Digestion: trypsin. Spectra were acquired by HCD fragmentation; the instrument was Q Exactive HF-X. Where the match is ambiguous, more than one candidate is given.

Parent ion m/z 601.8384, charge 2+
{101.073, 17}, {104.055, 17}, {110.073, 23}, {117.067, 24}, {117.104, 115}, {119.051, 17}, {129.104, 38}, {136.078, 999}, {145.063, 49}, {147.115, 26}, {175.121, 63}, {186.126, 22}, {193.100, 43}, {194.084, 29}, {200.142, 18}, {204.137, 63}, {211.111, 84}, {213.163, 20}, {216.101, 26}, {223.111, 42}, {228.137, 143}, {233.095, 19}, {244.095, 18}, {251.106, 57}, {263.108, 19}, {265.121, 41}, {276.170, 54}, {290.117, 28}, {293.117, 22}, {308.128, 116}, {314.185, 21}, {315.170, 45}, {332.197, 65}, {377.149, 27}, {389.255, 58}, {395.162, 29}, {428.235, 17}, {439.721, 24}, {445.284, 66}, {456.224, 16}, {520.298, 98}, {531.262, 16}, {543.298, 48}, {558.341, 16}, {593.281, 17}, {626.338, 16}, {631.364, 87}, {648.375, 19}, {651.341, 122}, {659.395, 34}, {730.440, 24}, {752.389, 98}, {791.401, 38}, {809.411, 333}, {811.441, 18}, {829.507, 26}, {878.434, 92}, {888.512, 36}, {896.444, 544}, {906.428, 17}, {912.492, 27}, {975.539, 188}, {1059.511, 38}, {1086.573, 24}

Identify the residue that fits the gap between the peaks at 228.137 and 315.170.
The spacing of 87.033 matches serine (S), whose residue mass is 87.032.

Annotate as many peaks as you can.
ion	m/z
Q immonium	101.073
y1-H2O	129.104
y1	147.115
y2-H2O	186.126
a2	200.142
y2	204.137
b2-NH3	211.111
b2	228.137
y3-H2O	314.185
b3	315.170
y3	332.197
y4	445.284
y10-H2O^2	543.298
y5	631.364
y6	730.440
y8	888.512
y9	975.539
y10-NH3	1086.573

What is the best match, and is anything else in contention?
VQSGTVWLQGK
Chance of being right: 99%
Further peaks fit a co-eluting peptide: SGYSGTMMLTR (2+, m/z 602.29): b2 145.063, y1 175.121, y2 276.170, b3 308.128, y3 389.255, b4 395.162, y4 520.298, y5 651.341, y6 752.389, y7 809.411, y8 896.444, y9 1059.511